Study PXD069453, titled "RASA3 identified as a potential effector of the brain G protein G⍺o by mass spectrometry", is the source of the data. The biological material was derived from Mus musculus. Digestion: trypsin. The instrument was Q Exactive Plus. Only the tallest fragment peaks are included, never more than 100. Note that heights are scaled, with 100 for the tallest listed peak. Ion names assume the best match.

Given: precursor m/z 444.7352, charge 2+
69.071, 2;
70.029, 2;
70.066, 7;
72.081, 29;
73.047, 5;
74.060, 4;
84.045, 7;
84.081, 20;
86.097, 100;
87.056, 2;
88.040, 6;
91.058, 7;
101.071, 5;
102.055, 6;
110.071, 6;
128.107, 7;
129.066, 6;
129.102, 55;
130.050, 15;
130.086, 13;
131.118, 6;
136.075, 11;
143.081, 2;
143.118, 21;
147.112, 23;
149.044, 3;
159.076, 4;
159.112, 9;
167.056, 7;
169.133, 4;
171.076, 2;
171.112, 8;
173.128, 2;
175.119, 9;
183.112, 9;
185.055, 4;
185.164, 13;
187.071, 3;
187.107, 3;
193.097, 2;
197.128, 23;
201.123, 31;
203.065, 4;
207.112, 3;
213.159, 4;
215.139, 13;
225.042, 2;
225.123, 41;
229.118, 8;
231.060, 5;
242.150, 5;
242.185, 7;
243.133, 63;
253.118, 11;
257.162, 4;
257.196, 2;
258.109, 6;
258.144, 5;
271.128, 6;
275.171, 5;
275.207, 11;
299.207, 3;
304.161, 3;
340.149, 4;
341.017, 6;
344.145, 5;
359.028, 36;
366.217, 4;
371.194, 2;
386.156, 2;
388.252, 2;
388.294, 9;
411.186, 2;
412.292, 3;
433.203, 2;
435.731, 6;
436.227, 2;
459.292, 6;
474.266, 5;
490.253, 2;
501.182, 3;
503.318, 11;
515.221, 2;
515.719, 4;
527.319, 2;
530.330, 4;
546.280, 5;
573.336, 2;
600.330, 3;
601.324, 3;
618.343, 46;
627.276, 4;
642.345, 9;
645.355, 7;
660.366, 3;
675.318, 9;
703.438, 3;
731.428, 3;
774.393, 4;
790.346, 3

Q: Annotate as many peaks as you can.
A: 86.097 -> imm(L/I), 243.133 -> a2, 129.102 -> y1-H2O, 618.343 -> y5, 147.112 -> y1, 84.081 -> imm(K-NH3), 130.050 -> a1, 130.086 -> y1-NH3, 275.207 -> y2, 503.318 -> y4, 253.118 -> b2-H2O, 388.294 -> y3, 88.040 -> imm(D), 271.128 -> b2, 435.731 -> prec-H2O²⁺, 344.145 -> int(LDD), 366.217 -> y6²⁺, 501.182 -> b4, 731.428 -> y6, 600.330 -> y5-H2O, 601.324 -> y5-NH3, 386.156 -> b3, 436.227 -> prec-NH3²⁺, 257.196 -> y2-H2O

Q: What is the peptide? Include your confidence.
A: (ac)-DLDDLKK (confidence 0.90)